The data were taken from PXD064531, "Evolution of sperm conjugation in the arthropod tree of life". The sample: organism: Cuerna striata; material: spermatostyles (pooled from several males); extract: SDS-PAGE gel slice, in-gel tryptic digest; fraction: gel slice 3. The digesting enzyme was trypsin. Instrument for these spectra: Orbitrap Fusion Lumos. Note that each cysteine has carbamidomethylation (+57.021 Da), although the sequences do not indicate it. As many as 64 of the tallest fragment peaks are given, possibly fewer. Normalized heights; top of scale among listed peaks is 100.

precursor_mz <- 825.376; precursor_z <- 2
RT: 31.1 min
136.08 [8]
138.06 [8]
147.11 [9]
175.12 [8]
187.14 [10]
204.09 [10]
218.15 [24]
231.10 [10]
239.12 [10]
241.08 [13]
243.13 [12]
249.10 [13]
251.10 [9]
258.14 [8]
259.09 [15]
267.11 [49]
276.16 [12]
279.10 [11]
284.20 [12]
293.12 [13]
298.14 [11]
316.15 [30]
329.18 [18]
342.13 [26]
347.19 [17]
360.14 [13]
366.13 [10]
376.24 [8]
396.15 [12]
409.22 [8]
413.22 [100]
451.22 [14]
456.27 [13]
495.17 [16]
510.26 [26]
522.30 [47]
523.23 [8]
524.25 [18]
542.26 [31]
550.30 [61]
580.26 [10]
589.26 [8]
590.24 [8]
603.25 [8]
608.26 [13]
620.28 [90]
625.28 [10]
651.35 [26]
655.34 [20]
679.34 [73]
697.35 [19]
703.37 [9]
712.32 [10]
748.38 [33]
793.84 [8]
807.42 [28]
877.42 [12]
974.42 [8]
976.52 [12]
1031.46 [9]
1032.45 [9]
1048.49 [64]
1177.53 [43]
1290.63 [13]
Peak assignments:
m/z 175.12: y1
m/z 523.23: y4
m/z 620.28: y5
m/z 748.38: y6
m/z 877.42: y7
m/z 1048.49: y9
m/z 1177.53: y10
m/z 589.26: y10++
m/z 1290.63: y11
m/z 259.09: b2
m/z 360.14: b3
m/z 603.25: y5-NH3
m/z 974.42: y8-NH3
m/z 1031.46: y9-NH3
m/z 580.26: y10-H2O++
m/z 241.08: b2-H2O
m/z 342.13: b3-H2O
m/z 231.10: a2
Call: EETLEGNEKPTCSR
ID confidence: very high
Modified residues: only the fixed ones; Formula: C65H108N20O28S; Theoretical neutral mass: 1648.7363 Da; Share of listed intensity explained: 30%; Bonds covered: 9 of 13; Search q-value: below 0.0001; Protein: ubiquitinyl hydrolase 1 (g.20726, A0A1B6FM56); Residues: 240-253; Precursor neutral mass: 1648.737 Da; Stretches of unproven order: G6-N7, T11-S13